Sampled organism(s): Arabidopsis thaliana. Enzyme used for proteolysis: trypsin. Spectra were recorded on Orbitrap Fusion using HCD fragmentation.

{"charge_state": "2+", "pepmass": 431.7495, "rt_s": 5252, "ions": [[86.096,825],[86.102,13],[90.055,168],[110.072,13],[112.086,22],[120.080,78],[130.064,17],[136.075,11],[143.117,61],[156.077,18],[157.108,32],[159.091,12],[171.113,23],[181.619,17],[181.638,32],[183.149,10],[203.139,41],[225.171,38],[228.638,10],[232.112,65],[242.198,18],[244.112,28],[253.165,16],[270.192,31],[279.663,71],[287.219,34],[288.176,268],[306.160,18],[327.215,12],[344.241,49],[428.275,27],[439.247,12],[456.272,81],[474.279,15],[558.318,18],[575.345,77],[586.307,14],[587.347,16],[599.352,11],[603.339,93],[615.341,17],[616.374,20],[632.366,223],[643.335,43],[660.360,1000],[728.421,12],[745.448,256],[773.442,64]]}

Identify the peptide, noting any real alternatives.
RIWFGIA
Reliability: 95%

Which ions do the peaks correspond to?
Imm-L/I 86.10, y1+ 90.06, Imm-R-NH3 112.09, Imm-F 120.08, internal GI-CO 143.12, Imm-W 159.09, internal GI 171.11, y2+ 203.14, a2+ 242.20, b2-NH3+ 253.17, b2+ 270.19, a3+ 428.28, b3-NH3+ 439.25, b3+ 456.27, a4+ 575.35, b4-NH3+ 586.31, b4+ 603.34, a5+ 632.37, b5-NH3+ 643.34, b5+ 660.36, a6+ 745.45, b6+ 773.44

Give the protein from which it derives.
Photosystem I P700 chlorophyll a apoprotein A2 (psaB, P56767), residues 20 to 26; number of other genes with the same peptide: 1.

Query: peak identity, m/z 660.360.
The peak at m/z 660.360 is assigned to b5+, which represents the first 5 residues (RIWFG), charge 1+.

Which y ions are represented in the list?
y1 and y2.

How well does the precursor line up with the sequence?
The error is -1.9 ppm, given a calculated m/z of 431.7503.